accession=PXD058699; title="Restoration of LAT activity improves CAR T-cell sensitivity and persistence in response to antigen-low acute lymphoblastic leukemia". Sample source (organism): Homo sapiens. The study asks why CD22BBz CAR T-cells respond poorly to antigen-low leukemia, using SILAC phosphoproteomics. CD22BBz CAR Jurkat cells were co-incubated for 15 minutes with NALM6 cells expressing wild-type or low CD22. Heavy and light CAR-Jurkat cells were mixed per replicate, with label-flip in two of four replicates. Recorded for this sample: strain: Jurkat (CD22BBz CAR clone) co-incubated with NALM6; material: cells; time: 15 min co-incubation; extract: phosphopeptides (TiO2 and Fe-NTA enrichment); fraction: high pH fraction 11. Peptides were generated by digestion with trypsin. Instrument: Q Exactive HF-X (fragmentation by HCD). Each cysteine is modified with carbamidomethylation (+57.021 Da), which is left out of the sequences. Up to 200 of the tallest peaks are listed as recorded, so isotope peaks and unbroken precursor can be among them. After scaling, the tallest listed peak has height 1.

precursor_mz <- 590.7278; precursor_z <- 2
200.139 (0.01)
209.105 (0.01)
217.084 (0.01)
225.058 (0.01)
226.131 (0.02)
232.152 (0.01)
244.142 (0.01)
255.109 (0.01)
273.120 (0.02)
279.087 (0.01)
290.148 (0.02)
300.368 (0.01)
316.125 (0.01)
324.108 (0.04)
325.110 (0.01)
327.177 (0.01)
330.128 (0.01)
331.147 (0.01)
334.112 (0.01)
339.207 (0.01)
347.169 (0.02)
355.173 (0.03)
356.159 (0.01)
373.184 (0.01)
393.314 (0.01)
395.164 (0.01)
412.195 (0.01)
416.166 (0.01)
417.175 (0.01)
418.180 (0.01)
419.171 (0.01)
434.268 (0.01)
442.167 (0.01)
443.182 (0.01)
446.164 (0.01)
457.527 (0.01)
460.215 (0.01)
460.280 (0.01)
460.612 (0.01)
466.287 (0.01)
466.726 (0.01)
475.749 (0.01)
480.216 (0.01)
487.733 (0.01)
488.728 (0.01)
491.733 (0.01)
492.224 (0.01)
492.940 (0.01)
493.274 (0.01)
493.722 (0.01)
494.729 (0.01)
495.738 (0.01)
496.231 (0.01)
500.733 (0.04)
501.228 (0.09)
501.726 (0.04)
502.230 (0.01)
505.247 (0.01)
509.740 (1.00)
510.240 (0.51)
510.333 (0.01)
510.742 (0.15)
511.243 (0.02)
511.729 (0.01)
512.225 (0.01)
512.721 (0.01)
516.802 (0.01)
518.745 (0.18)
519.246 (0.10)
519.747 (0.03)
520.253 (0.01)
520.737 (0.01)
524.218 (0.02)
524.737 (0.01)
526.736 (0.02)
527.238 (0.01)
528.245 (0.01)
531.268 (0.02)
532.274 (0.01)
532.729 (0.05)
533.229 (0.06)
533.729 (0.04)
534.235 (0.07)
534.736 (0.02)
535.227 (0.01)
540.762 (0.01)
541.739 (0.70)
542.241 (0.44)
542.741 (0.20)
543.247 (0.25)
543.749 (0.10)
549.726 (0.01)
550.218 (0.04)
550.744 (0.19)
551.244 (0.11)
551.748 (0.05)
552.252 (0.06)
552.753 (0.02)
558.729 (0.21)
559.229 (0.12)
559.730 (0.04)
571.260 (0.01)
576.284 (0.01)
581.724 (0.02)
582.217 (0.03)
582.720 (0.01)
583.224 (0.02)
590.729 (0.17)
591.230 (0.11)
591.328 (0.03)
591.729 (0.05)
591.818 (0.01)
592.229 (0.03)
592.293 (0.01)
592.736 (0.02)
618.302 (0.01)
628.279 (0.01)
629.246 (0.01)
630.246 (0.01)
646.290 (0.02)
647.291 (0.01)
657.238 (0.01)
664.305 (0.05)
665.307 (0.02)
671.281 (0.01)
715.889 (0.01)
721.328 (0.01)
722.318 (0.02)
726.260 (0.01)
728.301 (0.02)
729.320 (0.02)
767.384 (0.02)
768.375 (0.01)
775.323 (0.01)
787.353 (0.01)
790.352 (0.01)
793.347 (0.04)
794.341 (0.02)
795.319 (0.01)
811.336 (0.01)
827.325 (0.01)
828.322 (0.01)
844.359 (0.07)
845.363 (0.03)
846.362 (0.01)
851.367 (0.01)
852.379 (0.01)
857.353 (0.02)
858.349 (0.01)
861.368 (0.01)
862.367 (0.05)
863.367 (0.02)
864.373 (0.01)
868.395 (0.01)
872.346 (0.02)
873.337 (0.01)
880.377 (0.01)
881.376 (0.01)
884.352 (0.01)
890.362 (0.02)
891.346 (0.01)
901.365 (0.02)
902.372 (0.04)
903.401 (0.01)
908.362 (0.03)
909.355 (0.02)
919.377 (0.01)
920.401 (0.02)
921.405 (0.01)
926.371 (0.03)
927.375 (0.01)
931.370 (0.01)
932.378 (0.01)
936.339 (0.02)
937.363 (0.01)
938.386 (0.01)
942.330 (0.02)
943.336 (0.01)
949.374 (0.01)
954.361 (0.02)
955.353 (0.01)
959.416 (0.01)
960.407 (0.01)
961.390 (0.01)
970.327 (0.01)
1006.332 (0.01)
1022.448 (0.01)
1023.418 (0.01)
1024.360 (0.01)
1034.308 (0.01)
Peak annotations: {"226.13": "b2-H3PO4+", "273.12": "y2-NH3+", "290.15": "y2+", "324.11": "b2+", "325.11": "b2+ isotope", "355.17": "b3-H3PO4+", "373.18": "y3-CH4SO+", "412.20": "b4-H3PO4+", "419.17": "y3-H2O+", "446.16": "b7++", "460.22": "y4-CH4SO+", "524.22": "y4+", "541.74": "prec-H3PO4++", "542.24": "prec-H3PO4++ isotope", "542.74": "prec-H3PO4++ 2nd isotope", "543.25": "prec-H3PO4++ 3rd isotope", "558.73": "prec-CH4SO++", "559.23": "prec-CH4SO++ isotope", "559.73": "prec-CH4SO++ 2nd isotope", "581.72": "prec-H2O++", "582.22": "prec-NH3++", "582.72": "prec-NH3++ isotope", "590.73": "prec++", "591.23": "prec++ isotope", "591.73": "prec++ 2nd isotope", "592.23": "prec++ 3rd isotope", "629.25": "a5+", "646.29": "b6-H3PO4+", "647.29": "b6-H3PO4+ isotope", "657.24": "b5+", "664.31": "y6-CH4SO+", "665.31": "y6-CH4SO+ isotope", "671.28": "y5+", "726.26": "b6-H2O+", "728.30": "y6+", "793.35": "b7-H3PO4+", "857.35": "y7+", "858.35": "y7+ isotope", "908.36": "b8-H3PO4+", "926.37": "y8-H3PO4+", "927.38": "y8-H3PO4+ isotope", "1006.33": "b8+", "1024.36": "y8+"}
Match: RS[Phospho]EGFSM[Oxidation]DR
Conf.: high
Not ruled out: none
Chemical formula: C43H70N15O20PS | Calculated mass: 1179.4380 Da | Explained intensity: 40% | Backbone bonds with an ion: 7 of 8 | From protein: Hepatoma-derived growth factor-related protein 2 (HDGFL2, Q7Z4V5) | Residues: 453-461 | Taxon: Homo sapiens | Measured neutral mass: 1179.441 Da